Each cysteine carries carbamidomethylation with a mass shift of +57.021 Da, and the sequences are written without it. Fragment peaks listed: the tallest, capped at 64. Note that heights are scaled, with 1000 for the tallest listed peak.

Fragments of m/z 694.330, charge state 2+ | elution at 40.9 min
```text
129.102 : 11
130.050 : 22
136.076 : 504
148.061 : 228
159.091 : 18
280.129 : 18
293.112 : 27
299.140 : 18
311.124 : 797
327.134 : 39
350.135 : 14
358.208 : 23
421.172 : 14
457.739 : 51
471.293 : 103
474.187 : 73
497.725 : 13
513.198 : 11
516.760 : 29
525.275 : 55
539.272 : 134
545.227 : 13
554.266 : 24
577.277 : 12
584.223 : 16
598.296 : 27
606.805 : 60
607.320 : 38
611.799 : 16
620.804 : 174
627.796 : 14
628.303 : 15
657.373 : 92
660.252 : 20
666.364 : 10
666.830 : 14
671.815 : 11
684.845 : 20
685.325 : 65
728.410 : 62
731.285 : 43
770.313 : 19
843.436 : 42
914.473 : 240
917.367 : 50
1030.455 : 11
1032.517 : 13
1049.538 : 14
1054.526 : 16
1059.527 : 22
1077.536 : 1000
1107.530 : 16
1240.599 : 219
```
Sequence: KSAALWADAYYE (99%)
Mods: none; Theoretical neutral mass: 1386.6456 Da; Share of listed intensity explained: 90%; Measured neutral mass: 1386.645 Da; Stretches of unproven order: K1-A4
Ions assigned: y1-H2O = 130.05, Y immonium = 136.08, y1 = 148.06, W immonium = 159.09, y2-H2O = 293.11, internal YY-CO = 299.14, y2 = 311.12, internal YY = 327.13, internal DAY = 350.14, b4 = 358.21, internal ADAY = 421.17, b9^2 = 457.74, b5 = 471.29, y3 = 474.19, internal DAYY = 513.20, b10^2 = 539.27, y4 = 545.23, b11-H2O^2 = 611.80, b11^2 = 620.80, b6 = 657.37, y5 = 660.25, parent-H2O^2 = 685.33, b7 = 728.41, y6 = 731.29, b8 = 843.44, b9 = 914.47, y7 = 917.37, y8 = 1030.46, a10 = 1049.54, b10-H2O = 1059.53, b10 = 1077.54, b11 = 1240.60

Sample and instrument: The sample: run type: standard. Ion dissociation was performed by HCD. The sample consists of synthetic peptides.